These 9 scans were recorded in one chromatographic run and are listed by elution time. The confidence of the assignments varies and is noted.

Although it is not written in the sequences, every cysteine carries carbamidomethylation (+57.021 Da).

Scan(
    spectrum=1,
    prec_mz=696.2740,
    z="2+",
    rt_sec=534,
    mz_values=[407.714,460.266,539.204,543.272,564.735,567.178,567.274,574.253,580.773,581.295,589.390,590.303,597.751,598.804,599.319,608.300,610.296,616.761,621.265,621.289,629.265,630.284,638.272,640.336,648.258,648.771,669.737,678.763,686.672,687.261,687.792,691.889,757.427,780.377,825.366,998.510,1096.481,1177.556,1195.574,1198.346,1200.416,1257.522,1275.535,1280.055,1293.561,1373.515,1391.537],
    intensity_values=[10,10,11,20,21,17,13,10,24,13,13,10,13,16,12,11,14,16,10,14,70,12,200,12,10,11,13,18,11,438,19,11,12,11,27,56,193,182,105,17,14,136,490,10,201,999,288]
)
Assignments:
ion	m/z
y3 +RER	460.266
y6 +S[Phospho]PT	825.366
y9 +PSS	1096.481
b5	567.178
y7-H3PO4++	407.714
y9-H3PO4	998.510
b10-NH3	1200.416
prec-H2O++	687.261
prec	1391.537
First choice: QS[Phospho]PSSS[Phospho]PTRER, probability 65%; else QS[Phospho]PSSSPT[Phospho]RER, probability 25%

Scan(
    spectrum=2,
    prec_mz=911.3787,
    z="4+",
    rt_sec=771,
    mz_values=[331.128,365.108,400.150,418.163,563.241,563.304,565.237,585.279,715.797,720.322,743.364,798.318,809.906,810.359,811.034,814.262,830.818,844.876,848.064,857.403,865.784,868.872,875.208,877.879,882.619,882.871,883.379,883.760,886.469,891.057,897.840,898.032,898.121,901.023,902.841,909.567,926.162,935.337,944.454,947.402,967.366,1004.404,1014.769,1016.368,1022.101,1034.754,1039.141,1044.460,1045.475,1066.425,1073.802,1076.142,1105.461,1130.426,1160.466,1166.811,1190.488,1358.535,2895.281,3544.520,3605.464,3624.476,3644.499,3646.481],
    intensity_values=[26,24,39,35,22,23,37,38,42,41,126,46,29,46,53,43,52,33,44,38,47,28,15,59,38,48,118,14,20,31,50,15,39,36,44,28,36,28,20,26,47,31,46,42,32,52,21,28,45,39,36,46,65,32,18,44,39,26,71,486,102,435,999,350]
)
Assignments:
ion	m/z
y7	743.364
y8 +N	857.403
y9 +S	944.454
y27	2895.281
y33++++	882.619
b4	331.128
b5 +S	418.163
b27+++	967.366
y14-NH3++	720.322
b5-H2O	400.150
b10-H3PO4	1004.404
y33++++ M+1	882.871
First choice: DGGTSYS[Phospho]PQENSHNHSALHSSNSHSSNPSNNPSK, probability 40%; else DGGTSY[Phospho]SPQENSHNHSALHSSNSHSSNPSNNPSK, probability 5%; else anything else, probability 55%

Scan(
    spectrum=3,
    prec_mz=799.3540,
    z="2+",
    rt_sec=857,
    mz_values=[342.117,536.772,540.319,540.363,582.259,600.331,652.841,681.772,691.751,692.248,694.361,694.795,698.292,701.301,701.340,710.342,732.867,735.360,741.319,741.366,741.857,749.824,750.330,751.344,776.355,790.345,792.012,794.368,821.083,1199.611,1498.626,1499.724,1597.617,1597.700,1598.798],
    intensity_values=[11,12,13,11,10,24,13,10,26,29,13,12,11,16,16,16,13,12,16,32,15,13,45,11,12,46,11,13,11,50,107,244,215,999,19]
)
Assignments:
ion	m/z
y8	776.355
y12	1199.611
prec-H2O++	790.345
prec	1597.700
First choice: SGSS[Phospho]PGLRDGSGTPSR, probability 25%; else S[Phospho]GSSPGLRDGSGTPSR, probability 20%; else SGS[Phospho]SPGLRDGSGTPSR, probability 15%; else anything else, probability 40%

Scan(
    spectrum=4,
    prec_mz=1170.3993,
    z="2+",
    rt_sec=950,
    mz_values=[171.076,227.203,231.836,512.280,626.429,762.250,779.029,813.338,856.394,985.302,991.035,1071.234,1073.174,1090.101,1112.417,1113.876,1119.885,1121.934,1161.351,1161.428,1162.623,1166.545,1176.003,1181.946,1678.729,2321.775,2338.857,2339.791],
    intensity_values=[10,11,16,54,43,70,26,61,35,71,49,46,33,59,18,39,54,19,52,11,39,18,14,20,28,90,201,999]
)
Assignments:
ion	m/z
y4	512.280
y8	856.394
prec	2339.791
First choice: EDDPSY[Phospho]EQSS[Phospho]GEDDGGHVEK, probability 15%; else EDDPSY[Phospho]EQS[Phospho]SGEDDGGHVEK, probability 15%; else EDDPS[Phospho]Y[Phospho]EQSSGEDDGGHVEK, probability 10%; else EDDPSYEQS[Phospho]S[Phospho]GEDDGGHVEK, probability 5%; else anything else, probability 55%

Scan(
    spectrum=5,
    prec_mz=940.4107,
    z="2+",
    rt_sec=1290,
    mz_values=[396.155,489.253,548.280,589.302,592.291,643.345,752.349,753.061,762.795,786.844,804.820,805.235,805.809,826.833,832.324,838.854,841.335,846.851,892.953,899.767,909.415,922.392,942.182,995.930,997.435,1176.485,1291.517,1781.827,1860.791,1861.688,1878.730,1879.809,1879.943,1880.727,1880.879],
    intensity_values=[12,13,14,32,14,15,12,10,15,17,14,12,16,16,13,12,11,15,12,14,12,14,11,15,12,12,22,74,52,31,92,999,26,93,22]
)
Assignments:
ion	m/z
y5	589.302
b3 +EEH	396.155
b6 +S[Phospho]RL	832.324
b10	1176.485
b11 +D	1291.517
prec	1879.809
First choice: EEHS[Phospho]RLSGSLDEEVGR, probability 50%; else EEHSRLS[Phospho]GSLDEEVGR, probability 20%; else EEHSRLSGS[Phospho]LDEEVGR, probability 15%

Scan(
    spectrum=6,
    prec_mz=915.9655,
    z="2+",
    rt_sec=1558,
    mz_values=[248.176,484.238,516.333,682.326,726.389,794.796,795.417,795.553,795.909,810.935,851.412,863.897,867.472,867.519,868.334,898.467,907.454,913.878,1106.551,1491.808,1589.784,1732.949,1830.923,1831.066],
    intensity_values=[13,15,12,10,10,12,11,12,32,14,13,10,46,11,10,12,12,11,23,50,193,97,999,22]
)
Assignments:
ion	m/z
y6	682.326
y10	1106.551
y14	1589.784
y14-H3PO4	1491.808
prec-NH3++	907.454
prec	1830.923
First choice: IQPEEKPVEVS[Phospho]PAVTK, probability 50%; else IQPEEKPVEVSPAVT[Phospho]K, probability 10%; else anything else, probability 40%

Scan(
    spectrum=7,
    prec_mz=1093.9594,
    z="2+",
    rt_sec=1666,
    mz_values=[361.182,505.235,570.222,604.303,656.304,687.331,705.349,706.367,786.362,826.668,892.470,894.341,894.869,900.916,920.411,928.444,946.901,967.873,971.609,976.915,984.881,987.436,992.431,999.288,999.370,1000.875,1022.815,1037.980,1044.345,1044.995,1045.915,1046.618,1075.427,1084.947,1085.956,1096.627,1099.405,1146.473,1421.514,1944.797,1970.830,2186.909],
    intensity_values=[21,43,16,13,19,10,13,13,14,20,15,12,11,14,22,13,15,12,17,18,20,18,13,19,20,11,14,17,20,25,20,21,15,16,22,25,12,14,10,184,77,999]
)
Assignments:
ion	m/z
y3 +GER	361.182
y5 +GS	505.235
y6 +V	604.303
y7 +T	705.349
y19	1970.830
y19-H2O++	976.915
prec-H2O++	1084.947
prec	2186.909
First choice: SEPSGEINIDS[Phospho]SGETVGSGER, probability 50%; else SEPSGEINIDSS[Phospho]GETVGSGER, probability 35%; else anything else, probability 15%

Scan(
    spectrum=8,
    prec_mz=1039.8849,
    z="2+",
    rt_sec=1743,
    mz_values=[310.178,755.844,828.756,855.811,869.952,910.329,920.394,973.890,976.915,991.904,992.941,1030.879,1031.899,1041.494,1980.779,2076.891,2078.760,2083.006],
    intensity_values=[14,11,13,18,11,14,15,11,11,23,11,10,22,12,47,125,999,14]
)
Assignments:
ion	m/z
y2 +YK	310.178
y15++	910.329
prec-H2O++	1030.879
prec	2078.760
First choice: KMADTSS[Phospho]MDEDFESDYK, probability 15%; else KMADTSSMDEDFES[Phospho]DYK, probability 15%; else KMADTS[Phospho]SMDEDFESDYK, probability 15%; else KMADT[Phospho]SSMDEDFESDYK, probability 5%; else anything else, probability 50%

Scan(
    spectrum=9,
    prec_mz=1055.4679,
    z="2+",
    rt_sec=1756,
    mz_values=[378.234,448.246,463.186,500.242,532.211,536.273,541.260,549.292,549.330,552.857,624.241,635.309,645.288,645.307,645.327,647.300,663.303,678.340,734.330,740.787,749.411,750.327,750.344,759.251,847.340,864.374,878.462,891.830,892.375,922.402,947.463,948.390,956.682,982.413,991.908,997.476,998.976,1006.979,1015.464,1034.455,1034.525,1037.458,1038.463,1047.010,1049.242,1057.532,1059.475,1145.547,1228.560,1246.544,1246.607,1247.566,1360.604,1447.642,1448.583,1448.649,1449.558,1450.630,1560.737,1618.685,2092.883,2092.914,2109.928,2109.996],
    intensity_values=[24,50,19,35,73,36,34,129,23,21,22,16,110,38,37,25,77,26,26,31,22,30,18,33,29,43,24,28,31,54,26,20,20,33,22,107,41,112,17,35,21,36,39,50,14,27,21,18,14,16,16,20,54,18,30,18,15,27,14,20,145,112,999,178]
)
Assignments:
ion	m/z
y4	448.246
y5 +T	549.292
y7 +SL	749.411
y11	1246.544
y12 +N	1360.604
y13 +S	1447.642
y14 +I	1560.737
b4	463.186
b6 +SI	663.303
b7 +S	750.327
b8 +N	864.374
b13	1448.583
y11-H2O	1228.560
b5-H2O	532.211
b6-H2O	645.288
b8-NH3	847.340
b9-NH3	948.390
b10-H3PO4	1034.455
a6	635.309
prec	2109.928
y13 M+1	1448.649
First choice: TTMESISNTS[Phospho]TQSLTAETK, probability 60%; else TTMESISNTST[Phospho]QSLTAETK, probability 25%; else TTMESISNT[Phospho]STQSLTAETK, probability 10%

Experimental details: Sample from Homo sapiens. Proteins were subjected to digestion with trypsin.